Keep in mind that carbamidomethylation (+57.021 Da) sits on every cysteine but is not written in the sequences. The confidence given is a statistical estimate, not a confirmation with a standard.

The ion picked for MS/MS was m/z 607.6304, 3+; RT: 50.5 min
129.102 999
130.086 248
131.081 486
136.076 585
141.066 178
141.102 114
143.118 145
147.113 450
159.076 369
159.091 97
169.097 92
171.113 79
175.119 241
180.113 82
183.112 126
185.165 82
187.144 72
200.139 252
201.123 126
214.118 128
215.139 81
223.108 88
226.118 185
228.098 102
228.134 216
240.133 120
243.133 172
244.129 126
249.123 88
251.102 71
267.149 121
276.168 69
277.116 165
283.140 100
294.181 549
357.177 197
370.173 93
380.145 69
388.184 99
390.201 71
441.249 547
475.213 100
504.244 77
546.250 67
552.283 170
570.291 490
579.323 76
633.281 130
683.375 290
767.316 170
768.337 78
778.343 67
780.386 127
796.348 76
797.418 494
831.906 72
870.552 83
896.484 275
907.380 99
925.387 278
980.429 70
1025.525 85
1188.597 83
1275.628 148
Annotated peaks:
147.113: y1
294.181: y2
441.249: y3
570.291: y4
683.375: y5
797.418: y6
896.484: y7
1025.525: y8
1188.597: y9
1275.628: y10
831.906: y14^2+
159.076: b2
546.250: b6
633.281: b7
796.348: b8
925.387: b9
129.102: y1-H2O
130.086: y1-NH3
276.168: y2-H2O
552.283: y4-H2O
780.386: y6-NH3
141.066: b2-H2O
228.098: b3-H2O
778.343: b8-H2O
907.380: b9-H2O
131.081: a2
200.139: int NI-CO
214.118: int VN
215.139: int IE-CO
223.108: int SY-CO
228.134: int NI
243.133: int IE
244.129: int DK
249.123: int EF-CO
251.102: int SY
277.116: int EF
357.177: int NIE
380.145: int SYE
388.184: int SGDK
390.201: int IEF
504.244: int NIEF
136.076: Y immonium
Best hit: GTSGDKSYEVNIEFFK, 99%
Molecular formula: C82H121N19O28; Error: +3.6 ppm; Matched intensity: 79%; Bond coverage: 11 of 15; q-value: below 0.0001; Protein: CS domain-containing protein (PHATRDRAFT_42757, B7FPF4); Location: 46-61; Order not shown by the fragments: G1-T2, S3-K6

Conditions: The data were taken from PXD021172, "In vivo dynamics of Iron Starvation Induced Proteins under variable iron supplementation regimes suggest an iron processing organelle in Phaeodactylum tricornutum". The biological material was derived from Phaeodactylum tricornutum. Experimental condition: material: cells. enzyme=trypsin. Acquired on Q Exactive Plus.